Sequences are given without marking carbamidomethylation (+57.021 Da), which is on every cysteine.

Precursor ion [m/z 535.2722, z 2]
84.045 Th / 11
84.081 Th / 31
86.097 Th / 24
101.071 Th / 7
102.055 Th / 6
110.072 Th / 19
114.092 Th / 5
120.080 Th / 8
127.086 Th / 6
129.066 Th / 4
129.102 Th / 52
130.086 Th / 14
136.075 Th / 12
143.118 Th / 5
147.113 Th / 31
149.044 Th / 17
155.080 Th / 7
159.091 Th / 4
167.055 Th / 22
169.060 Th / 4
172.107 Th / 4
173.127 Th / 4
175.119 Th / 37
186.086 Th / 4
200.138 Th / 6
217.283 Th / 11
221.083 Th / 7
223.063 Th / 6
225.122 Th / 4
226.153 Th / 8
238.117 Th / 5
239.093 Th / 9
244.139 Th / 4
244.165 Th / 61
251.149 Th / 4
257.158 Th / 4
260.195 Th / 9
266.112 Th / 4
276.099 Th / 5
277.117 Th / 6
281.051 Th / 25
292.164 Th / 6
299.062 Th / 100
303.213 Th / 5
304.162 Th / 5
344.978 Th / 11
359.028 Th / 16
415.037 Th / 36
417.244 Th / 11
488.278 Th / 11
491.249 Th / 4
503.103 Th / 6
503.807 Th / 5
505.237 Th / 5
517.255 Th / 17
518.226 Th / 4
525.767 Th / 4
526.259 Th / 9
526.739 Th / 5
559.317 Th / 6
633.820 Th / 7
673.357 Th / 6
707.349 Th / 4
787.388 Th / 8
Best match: [Delta:H(2)C(2)]-QQNNAALER 75%
Annotated peaks:
84.045 Th / 11 [immonium E-H2O]
84.081 Th / 31 [?]
86.097 Th / 24 [immonium L/I]
101.071 Th / 7 [immonium Q]
102.055 Th / 6 [immonium E]
110.072 Th / 19 [?]
114.092 Th / 5 [?]
120.080 Th / 8 [?]
127.086 Th / 6 [a1]
129.066 Th / 4 [?]
129.102 Th / 52 [?]
130.086 Th / 14 [?]
136.075 Th / 12 [?]
143.118 Th / 5 [?]
147.113 Th / 31 [?]
149.044 Th / 17 [?]
155.080 Th / 7 [b1]
159.091 Th / 4 [?]
167.055 Th / 22 [?]
169.060 Th / 4 [?]
172.107 Th / 4 [?]
173.127 Th / 4 [?]
175.119 Th / 37 [y1]
186.086 Th / 4 [?]
200.138 Th / 6 [?]
217.283 Th / 11 [?]
221.083 Th / 7 [?]
223.063 Th / 6 [?]
225.122 Th / 4 [?]
226.153 Th / 8 [?]
238.117 Th / 5 [?]
239.093 Th / 9 [?]
244.139 Th / 4 [?]
244.165 Th / 61 [?]
251.149 Th / 4 [?]
257.158 Th / 4 [?]
260.195 Th / 9 [?]
266.112 Th / 4 [b2-NH3]
276.099 Th / 5 [?]
277.117 Th / 6 [?]
281.051 Th / 25 [?]
292.164 Th / 6 [?]
299.062 Th / 100 [?]
303.213 Th / 5 [?]
304.162 Th / 5 [y2]
344.978 Th / 11 [?]
359.028 Th / 16 [?]
415.037 Th / 36 [?]
417.244 Th / 11 [y3]
488.278 Th / 11 [y4]
491.249 Th / 4 [?]
503.103 Th / 6 [?]
503.807 Th / 5 [?]
505.237 Th / 5 [?]
517.255 Th / 17 [?]
518.226 Th / 4 [?]
525.767 Th / 4 [?]
526.259 Th / 9 [precursor-H2O 2+]
526.739 Th / 5 [?]
559.317 Th / 6 [y5]
633.820 Th / 7 [?]
673.357 Th / 6 [y6]
707.349 Th / 4 [?]
787.388 Th / 8 [y7]

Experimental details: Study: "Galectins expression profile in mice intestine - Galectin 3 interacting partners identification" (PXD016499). The sample was prepared from Mus musculus. Experimental condition: strain: C57BL/6; material: jejunum enterocytes. Protease for the digest: trypsin. Spectra were acquired by HCD fragmentation.